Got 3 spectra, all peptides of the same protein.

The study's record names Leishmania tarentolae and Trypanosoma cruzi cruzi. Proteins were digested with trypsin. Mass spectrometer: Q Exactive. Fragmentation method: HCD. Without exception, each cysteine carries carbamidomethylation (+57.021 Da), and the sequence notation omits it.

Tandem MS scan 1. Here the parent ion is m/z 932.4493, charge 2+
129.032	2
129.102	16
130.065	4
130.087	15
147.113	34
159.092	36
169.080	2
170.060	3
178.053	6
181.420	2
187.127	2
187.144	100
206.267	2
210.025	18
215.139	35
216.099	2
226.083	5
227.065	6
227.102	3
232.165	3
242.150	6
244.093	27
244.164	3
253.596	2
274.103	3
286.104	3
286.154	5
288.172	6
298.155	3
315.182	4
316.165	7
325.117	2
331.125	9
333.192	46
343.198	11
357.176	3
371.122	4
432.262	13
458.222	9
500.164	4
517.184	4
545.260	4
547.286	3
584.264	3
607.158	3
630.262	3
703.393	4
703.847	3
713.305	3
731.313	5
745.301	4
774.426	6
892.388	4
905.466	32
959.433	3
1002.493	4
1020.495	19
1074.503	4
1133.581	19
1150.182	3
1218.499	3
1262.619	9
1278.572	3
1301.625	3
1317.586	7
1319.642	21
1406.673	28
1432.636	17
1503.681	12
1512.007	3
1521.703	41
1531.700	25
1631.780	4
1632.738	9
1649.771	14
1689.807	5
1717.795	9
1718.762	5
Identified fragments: y1 +K at 147.113, y2 +W at 333.192, y3 +V at 432.262, y4 +D at 547.286, y5 +R at 703.393, y6 +A at 774.426, y7 +M at 905.466, y8 +D at 1020.495, y9 +L at 1133.581, y10 +E at 1262.619, y11 +G at 1319.642, y12 +S at 1406.673, y12++ at 703.847, y13 +D at 1521.703, y14 +Q at 1649.771, b2 +TL at 215.139, b3 +Q at 343.198, b4 +D at 458.222, b5 +S at 545.260, b7 +GE at 731.313, b9 +LD at 959.433, b13 at 1432.636, b14 +V at 1531.700, b15 +W at 1717.795, y1-H2O at 129.102, y1-NH3 at 130.087, y2-H2O at 315.182, y2-NH3 at 316.165, y8-H2O at 1002.493, y11-H2O at 1301.625, y13-H2O at 1503.681, y14-NH3 at 1632.738, b6-H2O at 584.264, b7-H2O at 713.305, a2 at 187.144, internal QD-CO at 216.099, internal LQ at 242.150, internal QD at 244.093, internal SGE at 274.103, internal VW at 286.154, internal QDS at 331.125, internal LQD at 357.176, imm W at 159.092
Rank 1: TLQDSGELDMARDVWK (99%)

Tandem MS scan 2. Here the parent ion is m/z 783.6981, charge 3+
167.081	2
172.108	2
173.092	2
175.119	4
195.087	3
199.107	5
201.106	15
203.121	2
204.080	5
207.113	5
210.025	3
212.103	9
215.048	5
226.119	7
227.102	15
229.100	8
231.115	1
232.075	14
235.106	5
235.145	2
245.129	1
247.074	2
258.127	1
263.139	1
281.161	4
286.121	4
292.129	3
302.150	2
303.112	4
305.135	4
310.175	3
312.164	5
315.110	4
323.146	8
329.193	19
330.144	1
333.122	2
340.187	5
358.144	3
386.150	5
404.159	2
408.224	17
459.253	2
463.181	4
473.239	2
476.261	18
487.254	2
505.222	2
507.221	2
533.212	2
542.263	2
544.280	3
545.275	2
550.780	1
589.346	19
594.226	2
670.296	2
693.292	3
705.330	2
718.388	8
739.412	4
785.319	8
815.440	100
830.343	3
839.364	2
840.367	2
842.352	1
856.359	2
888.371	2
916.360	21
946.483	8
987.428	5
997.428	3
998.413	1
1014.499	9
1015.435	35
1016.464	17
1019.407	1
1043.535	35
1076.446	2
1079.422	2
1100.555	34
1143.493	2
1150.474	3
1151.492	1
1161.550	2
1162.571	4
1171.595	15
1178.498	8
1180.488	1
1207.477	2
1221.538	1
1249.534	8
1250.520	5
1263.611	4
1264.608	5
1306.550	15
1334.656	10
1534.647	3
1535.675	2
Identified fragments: y1 +R at 175.119, y3 +PG at 329.193, y4 +F at 476.261, y5 +I at 589.346, y6 +E at 718.388, y7 +P at 815.440, y7++ at 408.224, y8 +M at 946.483, y9 +P at 1043.535, y10 +G at 1100.555, y10++ at 550.780, y11 +A at 1171.595, y12 +Y at 1334.656, b3 +GQH at 323.146, b6 +PSY at 670.296, b7 +D at 785.319, b8 +M at 916.360, b9 +V at 1015.435, b10 +Y at 1178.498, b11 +A at 1249.534, b12 +G at 1306.550, b14 +PM at 1534.647, y3-NH3 at 312.164, y10-NH3++ at 542.263, b3-H2O at 305.135, b9-H2O at 997.428, b9-NH3 at 998.413, a8 at 888.371, a9 at 987.428, a11 at 1221.538, internal PE-CO at 199.107, internal PM-CO at 201.106, internal MV-CO at 203.121, internal YA-CO at 207.113, internal AGP at 226.119, internal PE at 227.102, internal PM at 229.100, internal MV at 231.115, internal YA at 235.106, internal VY-CO at 235.145, internal FP at 245.129, internal DM at 247.074, internal VY at 263.139, internal GPM at 286.121, internal YAG at 292.129, internal FPG at 302.150, internal PEI at 340.187, internal MPE at 358.144, internal PSYD at 463.181, internal PEIF at 487.254, internal PSYDM at 594.226, internal PSYDMV at 693.292
Rank 1: GQHPSYDMVYAGPMPEIFPGR (99%)

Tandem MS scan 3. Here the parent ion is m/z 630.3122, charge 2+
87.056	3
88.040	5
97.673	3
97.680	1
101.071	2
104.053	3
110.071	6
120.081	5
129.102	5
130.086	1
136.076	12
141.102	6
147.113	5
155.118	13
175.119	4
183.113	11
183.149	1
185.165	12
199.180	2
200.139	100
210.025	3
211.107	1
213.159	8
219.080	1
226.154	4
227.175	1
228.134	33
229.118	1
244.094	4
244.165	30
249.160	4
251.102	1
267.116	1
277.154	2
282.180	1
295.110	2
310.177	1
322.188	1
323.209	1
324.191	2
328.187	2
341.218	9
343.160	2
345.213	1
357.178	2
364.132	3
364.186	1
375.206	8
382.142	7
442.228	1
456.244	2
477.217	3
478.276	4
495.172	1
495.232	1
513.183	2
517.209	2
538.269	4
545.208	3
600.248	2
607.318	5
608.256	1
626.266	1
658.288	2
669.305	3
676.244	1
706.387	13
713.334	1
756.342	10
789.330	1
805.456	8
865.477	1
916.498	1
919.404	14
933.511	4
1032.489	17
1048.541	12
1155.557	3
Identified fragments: y1 +K at 147.113, y2 +P at 244.165, y3 +M at 375.206, y4 +Y at 538.269, y5 +M at 669.305, y6 +S at 756.342, y7 +Y at 919.404, y8 +L at 1032.489, b2 +NI at 228.134, b3 +L at 341.218, y1-H2O at 129.102, y1-NH3 at 130.086, y2-H2O at 226.154, b2-NH3 at 211.107, b3-H2O at 323.209, b3-NH3 at 324.191, a1 at 87.056, a2 at 200.139, internal IL-CO at 199.180, internal SM at 219.080, internal IL at 227.175, internal LY-CO at 249.160, internal YS at 251.102, internal MY-CO at 267.116, internal LY at 277.154, internal MY at 295.110, internal YSM-H2O at 364.132, internal LYS at 364.186, internal YSM at 382.142, internal SMYM at 513.183, internal YSMY at 545.208, imm M at 104.053, imm Y at 136.076
Rank 1: NILYSMYMPK (99%)
Probable co-eluting peptide: VLDQVVEGVFR, 2+, precursor 630.85. Ions: y1 at 175.119, b2 at 213.159, y2 at 322.188, b3 at 328.187, b4 at 456.244, y4 at 478.276, y5 at 607.318, y6 at 706.387, y7 at 805.456, y8 at 933.511, y9 at 1048.541

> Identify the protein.
Uncharacterized protein (LtaPh_2409100, A0A640KI98, Leishmania tarentolae).

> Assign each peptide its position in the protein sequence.
NILYSMYMPK (85-94), TLQDSGELDMARDVWK (183-198), GQHPSYDMVYAGPMPEIFPGR (765-785).

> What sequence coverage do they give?
Out of 811 residues, 47; that is 6%.